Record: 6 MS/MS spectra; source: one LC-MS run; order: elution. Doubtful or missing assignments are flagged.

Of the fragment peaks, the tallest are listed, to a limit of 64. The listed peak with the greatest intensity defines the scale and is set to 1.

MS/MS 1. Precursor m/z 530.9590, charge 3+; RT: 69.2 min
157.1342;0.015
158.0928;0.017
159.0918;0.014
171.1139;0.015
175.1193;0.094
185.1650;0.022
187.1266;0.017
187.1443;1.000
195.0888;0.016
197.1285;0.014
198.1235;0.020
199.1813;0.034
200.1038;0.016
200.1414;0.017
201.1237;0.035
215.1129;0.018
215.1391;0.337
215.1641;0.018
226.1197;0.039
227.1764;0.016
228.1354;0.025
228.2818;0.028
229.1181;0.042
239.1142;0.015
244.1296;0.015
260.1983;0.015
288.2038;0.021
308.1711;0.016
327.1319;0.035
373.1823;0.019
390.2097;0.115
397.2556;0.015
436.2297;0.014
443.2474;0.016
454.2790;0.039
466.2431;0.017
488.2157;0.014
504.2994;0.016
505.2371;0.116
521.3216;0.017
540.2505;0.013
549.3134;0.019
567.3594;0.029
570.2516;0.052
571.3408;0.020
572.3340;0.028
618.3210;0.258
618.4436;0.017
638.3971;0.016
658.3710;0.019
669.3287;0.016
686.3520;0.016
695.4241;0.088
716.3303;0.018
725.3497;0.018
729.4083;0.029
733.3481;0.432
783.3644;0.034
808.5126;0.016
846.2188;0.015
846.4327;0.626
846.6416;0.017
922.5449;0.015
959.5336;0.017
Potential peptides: {"N(deam)KPNDVNLGAIGHLK": "75%", "NKPN(deam)DVNLGAIGHLK": "10%"}
Peak identities (best match):
157.1342;0.015 = unassigned
158.0928;0.017 = unassigned
159.0918;0.014 = unassigned
171.1139;0.015 = unassigned
175.1193;0.094 = unassigned
185.1650;0.022 = unassigned
187.1266;0.017 = unassigned
187.1443;1.000 = unassigned
195.0888;0.016 = unassigned
197.1285;0.014 = unassigned
198.1235;0.020 = unassigned
199.1813;0.034 = unassigned
200.1038;0.016 = unassigned
200.1414;0.017 = unassigned
201.1237;0.035 = unassigned
215.1129;0.018 = unassigned
215.1391;0.337 = unassigned
215.1641;0.018 = unassigned
226.1197;0.039 = b2-H2O
227.1764;0.016 = unassigned
228.1354;0.025 = unassigned
228.2818;0.028 = unassigned
229.1181;0.042 = unassigned
239.1142;0.015 = unassigned
244.1296;0.015 = b2
260.1983;0.015 = y2
288.2038;0.021 = unassigned
308.1711;0.016 = unassigned
327.1319;0.035 = unassigned
373.1823;0.019 = unassigned
390.2097;0.115 = unassigned
397.2556;0.015 = y3
436.2297;0.014 = unassigned
443.2474;0.016 = unassigned
454.2790;0.039 = y4
466.2431;0.017 = unassigned
488.2157;0.014 = unassigned
504.2994;0.016 = unassigned
505.2371;0.116 = unassigned
521.3216;0.017 = unassigned
540.2505;0.013 = unassigned
549.3134;0.019 = unassigned
567.3594;0.029 = y5
570.2516;0.052 = b5
571.3408;0.020 = unassigned
572.3340;0.028 = unassigned
618.3210;0.258 = unassigned
618.4436;0.017 = unassigned
638.3971;0.016 = y6
658.3710;0.019 = unassigned
669.3287;0.016 = b6
686.3520;0.016 = unassigned
695.4241;0.088 = y7
716.3303;0.018 = unassigned
725.3497;0.018 = unassigned
729.4083;0.029 = y14-H2O²⁺
733.3481;0.432 = unassigned
783.3644;0.034 = b7
808.5126;0.016 = y8
846.2188;0.015 = unassigned
846.4327;0.626 = unassigned
846.6416;0.017 = unassigned
922.5449;0.015 = y9
959.5336;0.017 = unassigned

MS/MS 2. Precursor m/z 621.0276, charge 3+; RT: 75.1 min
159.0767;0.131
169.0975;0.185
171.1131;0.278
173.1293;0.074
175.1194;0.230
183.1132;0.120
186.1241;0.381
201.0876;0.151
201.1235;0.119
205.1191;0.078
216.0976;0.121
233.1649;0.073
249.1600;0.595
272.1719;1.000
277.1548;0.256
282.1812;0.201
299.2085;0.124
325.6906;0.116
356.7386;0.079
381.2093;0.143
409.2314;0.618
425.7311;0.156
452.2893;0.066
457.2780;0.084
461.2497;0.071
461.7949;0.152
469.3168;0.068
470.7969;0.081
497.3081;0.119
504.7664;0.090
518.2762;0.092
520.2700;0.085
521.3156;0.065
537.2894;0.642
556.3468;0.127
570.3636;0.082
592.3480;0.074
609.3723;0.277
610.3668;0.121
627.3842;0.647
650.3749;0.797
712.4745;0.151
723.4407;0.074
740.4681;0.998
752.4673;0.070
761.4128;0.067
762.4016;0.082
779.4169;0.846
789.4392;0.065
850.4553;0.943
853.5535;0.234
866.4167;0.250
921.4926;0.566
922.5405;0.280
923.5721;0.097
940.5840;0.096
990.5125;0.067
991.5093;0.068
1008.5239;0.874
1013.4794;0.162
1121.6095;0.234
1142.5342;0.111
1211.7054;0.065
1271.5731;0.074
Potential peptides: {"AVLK(cam)SAILSAAELQHPR": "90%"}
Peak identities:
159.0767;0.131 = internal-SA
169.0975;0.185 = unassigned
171.1131;0.278 = b2
173.1293;0.074 = internal-LS-CO
175.1194;0.230 = y1
183.1132;0.120 = internal-LS-H2O
186.1241;0.381 = unassigned
201.0876;0.151 = internal-AE
201.1235;0.119 = internal-LS
205.1191;0.078 = y3²⁺
216.0976;0.121 = unassigned
233.1649;0.073 = unassigned
249.1600;0.595 = unassigned
272.1719;1.000 = y2
277.1548;0.256 = unassigned
282.1812;0.201 = unassigned
299.2085;0.124 = internal-LK(cam)
325.6906;0.116 = y5²⁺
356.7386;0.079 = unassigned
381.2093;0.143 = y6-H2O²⁺
409.2314;0.618 = y3
425.7311;0.156 = y7²⁺
452.2893;0.066 = b4-NH3
457.2780;0.084 = internal-LK(cam)SA
461.2497;0.071 = y8²⁺
461.7949;0.152 = b9-H2O²⁺
469.3168;0.068 = b4
470.7969;0.081 = b9²⁺
497.3081;0.119 = b10-H2O²⁺
504.7664;0.090 = y9²⁺
518.2762;0.092 = unassigned
520.2700;0.085 = unassigned
521.3156;0.065 = unassigned
537.2894;0.642 = y4
556.3468;0.127 = b5
570.3636;0.082 = unassigned
592.3480;0.074 = unassigned
609.3723;0.277 = b6-H2O
610.3668;0.121 = unassigned
627.3842;0.647 = b6
650.3749;0.797 = y5
712.4745;0.151 = a7
723.4407;0.074 = b7-NH3
740.4681;0.998 = b7
752.4673;0.070 = unassigned
761.4128;0.067 = y6-H2O
762.4016;0.082 = unassigned
779.4169;0.846 = y6
789.4392;0.065 = y14²⁺
850.4553;0.943 = y7
853.5535;0.234 = b8
866.4167;0.250 = unassigned
921.4926;0.566 = y8
922.5405;0.280 = unassigned
923.5721;0.097 = unassigned
940.5840;0.096 = b9
990.5125;0.067 = y9-H2O
991.5093;0.068 = y9-H2O+i
1008.5239;0.874 = y9
1013.4794;0.162 = unassigned
1121.6095;0.234 = y10
1142.5342;0.111 = unassigned
1211.7054;0.065 = b12
1271.5731;0.074 = unassigned

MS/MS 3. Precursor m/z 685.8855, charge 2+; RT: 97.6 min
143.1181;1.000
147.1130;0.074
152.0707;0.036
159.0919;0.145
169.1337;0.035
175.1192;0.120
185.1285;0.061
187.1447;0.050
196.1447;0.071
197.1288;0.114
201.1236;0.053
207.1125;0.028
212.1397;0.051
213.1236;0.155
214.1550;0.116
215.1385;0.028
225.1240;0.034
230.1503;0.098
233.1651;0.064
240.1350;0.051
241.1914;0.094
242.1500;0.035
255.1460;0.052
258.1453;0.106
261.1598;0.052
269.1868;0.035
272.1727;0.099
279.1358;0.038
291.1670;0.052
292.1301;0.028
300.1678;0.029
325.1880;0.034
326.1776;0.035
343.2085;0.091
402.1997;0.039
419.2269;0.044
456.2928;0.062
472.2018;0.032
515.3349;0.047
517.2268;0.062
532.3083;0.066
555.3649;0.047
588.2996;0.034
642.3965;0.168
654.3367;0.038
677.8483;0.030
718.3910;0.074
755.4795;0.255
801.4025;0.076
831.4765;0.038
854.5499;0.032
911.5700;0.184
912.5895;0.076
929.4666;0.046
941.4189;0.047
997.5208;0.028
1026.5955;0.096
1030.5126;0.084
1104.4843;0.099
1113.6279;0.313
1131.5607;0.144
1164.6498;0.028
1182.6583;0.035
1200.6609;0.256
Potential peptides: {"(cam)-LSSDGVLSVIAPR": "85%"}
Peak identities:
143.1181;1.000 = a1
147.1130;0.074 = unassigned
152.0707;0.036 = unassigned
159.0919;0.145 = unassigned
169.1337;0.035 = unassigned
175.1192;0.120 = y1
185.1285;0.061 = internal-IA
187.1447;0.050 = unassigned
196.1447;0.071 = unassigned
197.1288;0.114 = unassigned
201.1236;0.053 = internal-LS
207.1125;0.028 = unassigned
212.1397;0.051 = unassigned
213.1236;0.155 = unassigned
214.1550;0.116 = unassigned
215.1385;0.028 = unassigned
225.1240;0.034 = unassigned
230.1503;0.098 = a2
233.1651;0.064 = unassigned
240.1350;0.051 = b2-H2O
241.1914;0.094 = unassigned
242.1500;0.035 = unassigned
255.1460;0.052 = y2-NH3
258.1453;0.106 = b2
261.1598;0.052 = unassigned
269.1868;0.035 = unassigned
272.1727;0.099 = y2
279.1358;0.038 = unassigned
291.1670;0.052 = unassigned
292.1301;0.028 = unassigned
300.1678;0.029 = unassigned
325.1880;0.034 = unassigned
326.1776;0.035 = unassigned
343.2085;0.091 = y3
402.1997;0.039 = unassigned
419.2269;0.044 = unassigned
456.2928;0.062 = y4
472.2018;0.032 = unassigned
515.3349;0.047 = unassigned
517.2268;0.062 = b5
532.3083;0.066 = unassigned
555.3649;0.047 = y5
588.2996;0.034 = unassigned
642.3965;0.168 = y6
654.3367;0.038 = unassigned
677.8483;0.030 = unassigned
718.3910;0.074 = unassigned
755.4795;0.255 = y7
801.4025;0.076 = unassigned
831.4765;0.038 = unassigned
854.5499;0.032 = y8
911.5700;0.184 = y9
912.5895;0.076 = unassigned
929.4666;0.046 = unassigned
941.4189;0.047 = unassigned
997.5208;0.028 = unassigned
1026.5955;0.096 = y10
1030.5126;0.084 = unassigned
1104.4843;0.099 = unassigned
1113.6279;0.313 = y11
1131.5607;0.144 = unassigned
1164.6498;0.028 = unassigned
1182.6583;0.035 = y12-H2O
1200.6609;0.256 = y12

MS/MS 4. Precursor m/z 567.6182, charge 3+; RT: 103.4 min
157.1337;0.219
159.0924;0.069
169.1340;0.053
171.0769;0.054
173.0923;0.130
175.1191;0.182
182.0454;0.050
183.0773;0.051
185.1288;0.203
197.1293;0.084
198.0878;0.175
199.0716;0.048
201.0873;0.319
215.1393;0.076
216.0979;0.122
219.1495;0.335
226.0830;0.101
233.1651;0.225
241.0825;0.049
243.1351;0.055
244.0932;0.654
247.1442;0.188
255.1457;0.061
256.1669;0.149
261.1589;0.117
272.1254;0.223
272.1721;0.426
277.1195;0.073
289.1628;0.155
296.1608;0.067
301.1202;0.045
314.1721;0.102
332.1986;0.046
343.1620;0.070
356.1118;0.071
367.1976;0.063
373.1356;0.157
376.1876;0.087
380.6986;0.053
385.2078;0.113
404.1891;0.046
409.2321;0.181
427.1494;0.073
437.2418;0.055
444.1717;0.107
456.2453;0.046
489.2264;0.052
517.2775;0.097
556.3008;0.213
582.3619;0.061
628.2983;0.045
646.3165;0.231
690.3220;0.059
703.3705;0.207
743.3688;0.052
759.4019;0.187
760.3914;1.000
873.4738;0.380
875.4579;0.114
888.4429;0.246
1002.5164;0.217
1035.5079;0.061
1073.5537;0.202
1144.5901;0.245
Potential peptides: {"N(deam)QEAIAAEIGFFHPR": "75%", "NQ(deam)EAIAAEIGFFHPR": "25%"}
Peak identities (best match):
157.1337;0.219 = internal-AI-CO
159.0924;0.069 = unassigned
169.1340;0.053 = unassigned
171.0769;0.054 = unassigned
173.0923;0.130 = internal-EA-CO
175.1191;0.182 = y1
182.0454;0.050 = unassigned
183.0773;0.051 = internal-EA-H2O
185.1288;0.203 = internal-AI
197.1293;0.084 = unassigned
198.0878;0.175 = unassigned
199.0716;0.048 = unassigned
201.0873;0.319 = internal-EA
215.1393;0.076 = internal-EI-CO
216.0979;0.122 = a2
219.1495;0.335 = unassigned
226.0830;0.101 = b2-H2O
233.1651;0.225 = unassigned
241.0825;0.049 = unassigned
243.1351;0.055 = internal-EI
244.0932;0.654 = b2
247.1442;0.188 = unassigned
255.1457;0.061 = y2-NH3
256.1669;0.149 = internal-AIA
261.1589;0.117 = unassigned
272.1254;0.223 = internal-AAE
272.1721;0.426 = y2
277.1195;0.073 = unassigned
289.1628;0.155 = unassigned
296.1608;0.067 = internal-EAI-H2O
301.1202;0.045 = unassigned
314.1721;0.102 = internal-EAI
332.1986;0.046 = unassigned
343.1620;0.070 = unassigned
356.1118;0.071 = b3-NH3
367.1976;0.063 = unassigned
373.1356;0.157 = b3
376.1876;0.087 = unassigned
380.6986;0.053 = y6²⁺
385.2078;0.113 = internal-EAIA
404.1891;0.046 = unassigned
409.2321;0.181 = y3
427.1494;0.073 = b4-NH3
437.2418;0.055 = y7²⁺
444.1717;0.107 = b4
456.2453;0.046 = unassigned
489.2264;0.052 = internal-GFFH
517.2775;0.097 = unassigned
556.3008;0.213 = y4
582.3619;0.061 = unassigned
628.2983;0.045 = b6
646.3165;0.231 = unassigned
690.3220;0.059 = unassigned
703.3705;0.207 = y5
743.3688;0.052 = y6-NH3
759.4019;0.187 = unassigned
760.3914;1.000 = y6
873.4738;0.380 = y7
875.4579;0.114 = unassigned
888.4429;0.246 = unassigned
1002.5164;0.217 = y8
1035.5079;0.061 = unassigned
1073.5537;0.202 = y9
1144.5901;0.245 = y10

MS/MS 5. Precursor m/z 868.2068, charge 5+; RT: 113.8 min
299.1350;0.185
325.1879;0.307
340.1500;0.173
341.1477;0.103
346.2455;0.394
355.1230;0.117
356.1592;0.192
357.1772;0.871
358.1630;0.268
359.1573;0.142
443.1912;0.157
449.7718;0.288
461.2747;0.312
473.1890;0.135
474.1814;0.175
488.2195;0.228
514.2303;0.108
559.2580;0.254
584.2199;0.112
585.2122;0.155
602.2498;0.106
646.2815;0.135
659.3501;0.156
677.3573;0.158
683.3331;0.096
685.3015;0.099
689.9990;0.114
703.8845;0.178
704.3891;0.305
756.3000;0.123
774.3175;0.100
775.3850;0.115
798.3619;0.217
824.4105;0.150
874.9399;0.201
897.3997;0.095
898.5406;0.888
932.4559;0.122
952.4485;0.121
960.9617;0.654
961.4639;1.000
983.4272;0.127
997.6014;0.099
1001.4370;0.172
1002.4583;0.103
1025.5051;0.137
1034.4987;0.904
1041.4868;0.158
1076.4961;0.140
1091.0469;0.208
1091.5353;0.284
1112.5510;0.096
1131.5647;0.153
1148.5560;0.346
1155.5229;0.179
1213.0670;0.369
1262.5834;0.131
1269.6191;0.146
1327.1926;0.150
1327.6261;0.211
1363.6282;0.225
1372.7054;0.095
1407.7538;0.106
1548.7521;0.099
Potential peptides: {"NIEMASGPNSPVQTEQDIEDIFGDSLK(cm)TWDHFTDDAKK": "25%"}
Peak identities:
299.1350;0.185 = internal-PNS
325.1879;0.307 = internal-PVQ
340.1500;0.173 = b3-NH3
341.1477;0.103 = internal-QTE-H2O
346.2455;0.394 = y3
355.1230;0.117 = unassigned
356.1592;0.192 = internal-SGPN
357.1772;0.871 = b3
358.1630;0.268 = internal-DIE
359.1573;0.142 = internal-QTE
443.1912;0.157 = unassigned
449.7718;0.288 = unassigned
461.2747;0.312 = y4
473.1890;0.135 = internal-DIED
474.1814;0.175 = internal-TEQD
488.2195;0.228 = b4
514.2303;0.108 = unassigned
559.2580;0.254 = b5
584.2199;0.112 = unassigned
585.2122;0.155 = unassigned
602.2498;0.106 = unassigned
646.2815;0.135 = b6
659.3501;0.156 = unassigned
677.3573;0.158 = y6
683.3331;0.096 = internal-PVQTEQ
685.3015;0.099 = b7-H2O
689.9990;0.114 = unassigned
703.8845;0.178 = unassigned
704.3891;0.305 = unassigned
756.3000;0.123 = unassigned
774.3175;0.100 = unassigned
775.3850;0.115 = unassigned
798.3619;0.217 = unassigned
824.4105;0.150 = y7
874.9399;0.201 = unassigned
897.3997;0.095 = unassigned
898.5406;0.888 = unassigned
932.4559;0.122 = unassigned
952.4485;0.121 = y16-H2O²⁺
960.9617;0.654 = unassigned
961.4639;1.000 = y8
983.4272;0.127 = b10-H2O
997.6014;0.099 = unassigned
1001.4370;0.172 = b10
1002.4583;0.103 = unassigned
1025.5051;0.137 = unassigned
1034.4987;0.904 = unassigned
1041.4868;0.158 = unassigned
1076.4961;0.140 = y9
1091.0469;0.208 = unassigned
1091.5353;0.284 = y18²⁺
1112.5510;0.096 = unassigned
1131.5647;0.153 = unassigned
1148.5560;0.346 = unassigned
1155.5229;0.179 = unassigned
1213.0670;0.369 = unassigned
1262.5834;0.131 = y10
1269.6191;0.146 = unassigned
1327.1926;0.150 = unassigned
1327.6261;0.211 = y22²⁺
1363.6282;0.225 = y11
1372.7054;0.095 = unassigned
1407.7538;0.106 = unassigned
1548.7521;0.099 = unassigned

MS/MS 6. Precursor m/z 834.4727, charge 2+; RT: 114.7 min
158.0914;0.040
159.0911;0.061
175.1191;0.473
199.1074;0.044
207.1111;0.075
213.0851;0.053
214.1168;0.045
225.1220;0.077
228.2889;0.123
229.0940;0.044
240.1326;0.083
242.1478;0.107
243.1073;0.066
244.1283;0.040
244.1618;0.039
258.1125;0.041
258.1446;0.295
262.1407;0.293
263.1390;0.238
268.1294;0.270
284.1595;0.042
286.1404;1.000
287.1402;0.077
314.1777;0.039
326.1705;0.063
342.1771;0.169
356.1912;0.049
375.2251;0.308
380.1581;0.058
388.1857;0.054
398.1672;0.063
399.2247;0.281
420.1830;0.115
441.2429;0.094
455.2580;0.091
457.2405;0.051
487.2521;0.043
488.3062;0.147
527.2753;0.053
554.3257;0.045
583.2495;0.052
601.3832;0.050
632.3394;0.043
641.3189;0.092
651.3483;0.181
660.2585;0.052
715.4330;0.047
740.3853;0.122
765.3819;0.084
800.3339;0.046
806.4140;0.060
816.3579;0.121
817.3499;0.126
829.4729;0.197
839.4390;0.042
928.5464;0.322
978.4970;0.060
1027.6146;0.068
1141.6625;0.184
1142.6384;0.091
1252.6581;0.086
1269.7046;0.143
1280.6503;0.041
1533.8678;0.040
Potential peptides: {"(fo)-GSIIQNVVNNLIIDK": "85%"}
Peak identities:
158.0914;0.040 = unassigned
159.0911;0.061 = unassigned
175.1191;0.473 = unassigned
199.1074;0.044 = unassigned
207.1111;0.075 = unassigned
213.0851;0.053 = unassigned
214.1168;0.045 = internal-NV
225.1220;0.077 = unassigned
228.2889;0.123 = unassigned
229.0940;0.044 = internal-NN
240.1326;0.083 = unassigned
242.1478;0.107 = internal-IQ
243.1073;0.066 = internal-QN
244.1283;0.040 = y2-H2O
244.1618;0.039 = unassigned
258.1125;0.041 = unassigned
258.1446;0.295 = a3
262.1407;0.293 = y2
263.1390;0.238 = unassigned
268.1294;0.270 = b3-H2O
284.1595;0.042 = unassigned
286.1404;1.000 = b3
287.1402;0.077 = unassigned
314.1777;0.039 = unassigned
326.1705;0.063 = unassigned
342.1771;0.169 = internal-QNV
356.1912;0.049 = internal-IQN
375.2251;0.308 = y3
380.1581;0.058 = unassigned
388.1857;0.054 = unassigned
398.1672;0.063 = unassigned
399.2247;0.281 = b4
420.1830;0.115 = unassigned
441.2429;0.094 = internal-QNVV
455.2580;0.091 = internal-IQNV
457.2405;0.051 = unassigned
487.2521;0.043 = unassigned
488.3062;0.147 = y4
527.2753;0.053 = b5
554.3257;0.045 = unassigned
583.2495;0.052 = unassigned
601.3832;0.050 = y5
632.3394;0.043 = unassigned
641.3189;0.092 = b6
651.3483;0.181 = unassigned
660.2585;0.052 = unassigned
715.4330;0.047 = y6
740.3853;0.122 = b7
765.3819;0.084 = unassigned
800.3339;0.046 = unassigned
806.4140;0.060 = unassigned
816.3579;0.121 = unassigned
817.3499;0.126 = unassigned
829.4729;0.197 = y7
839.4390;0.042 = unassigned
928.5464;0.322 = y8
978.4970;0.060 = unassigned
1027.6146;0.068 = y9
1141.6625;0.184 = y10
1142.6384;0.091 = unassigned
1252.6581;0.086 = unassigned
1269.7046;0.143 = y11
1280.6503;0.041 = unassigned
1533.8678;0.040 = unassigned

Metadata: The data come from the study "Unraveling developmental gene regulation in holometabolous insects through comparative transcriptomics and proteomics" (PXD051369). Organism: Bombyx mori. Sample conditions: material: whole animal; time: egg, freshly laid (white); stage: egg. The digesting enzyme was trypsin. Acquisition: HCD on Orbitrap Exploris 480.